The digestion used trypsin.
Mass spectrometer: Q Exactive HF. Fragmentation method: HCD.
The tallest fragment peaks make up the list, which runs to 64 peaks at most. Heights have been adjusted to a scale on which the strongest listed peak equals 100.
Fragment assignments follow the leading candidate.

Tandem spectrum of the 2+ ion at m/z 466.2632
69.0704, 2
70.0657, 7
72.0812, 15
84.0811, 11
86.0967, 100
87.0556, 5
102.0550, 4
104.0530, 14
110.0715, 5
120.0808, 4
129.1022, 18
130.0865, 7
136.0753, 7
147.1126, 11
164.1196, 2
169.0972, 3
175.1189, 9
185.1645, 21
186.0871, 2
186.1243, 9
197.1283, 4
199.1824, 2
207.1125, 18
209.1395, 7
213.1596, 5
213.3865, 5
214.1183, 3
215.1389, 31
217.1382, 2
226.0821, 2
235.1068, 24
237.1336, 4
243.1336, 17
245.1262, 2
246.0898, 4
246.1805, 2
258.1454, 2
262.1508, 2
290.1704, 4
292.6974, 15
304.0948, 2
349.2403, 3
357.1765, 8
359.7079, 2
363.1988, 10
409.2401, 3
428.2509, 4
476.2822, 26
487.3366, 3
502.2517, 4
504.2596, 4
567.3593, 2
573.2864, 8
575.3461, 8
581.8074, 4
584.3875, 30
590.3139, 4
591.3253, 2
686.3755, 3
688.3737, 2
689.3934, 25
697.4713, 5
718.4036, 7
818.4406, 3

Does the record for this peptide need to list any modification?
No, none.

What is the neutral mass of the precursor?
A neutral mass of 930.512 Da follows from (m/z − 1.00728) × 2.

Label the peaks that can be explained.
175.1189 is y1 +R, 262.1508 is y2 +S, 363.1988 is y3 +T, 476.2822 is y4 +I, 575.3461 is y5 +V, 689.3934 is y6 +N, 818.4406 is y7 +E, 243.1336 is b2 +LE, 357.1765 is b3 +N, 245.1262 is y2-NH3, 215.1389 is a2, 185.1645 is internal-VI-CO, 186.1243 is internal-NV-CO, 213.1596 is internal-VI, 214.1183 is internal-NV, 428.2509 is internal-NVIT, 72.0812 is V immonium, 86.0967 is L/I immonium, 87.0556 is N immonium, 102.0550 is E immonium

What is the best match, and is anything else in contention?
LENVITSR, 99%

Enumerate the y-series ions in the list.
y1, y2, y3, y4, y5, y6 and y7.

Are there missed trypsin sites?
No, none.

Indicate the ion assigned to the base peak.
For m/z 86.0967, the assignment is L/I immonium: the immonium ion of leucine or isoleucine.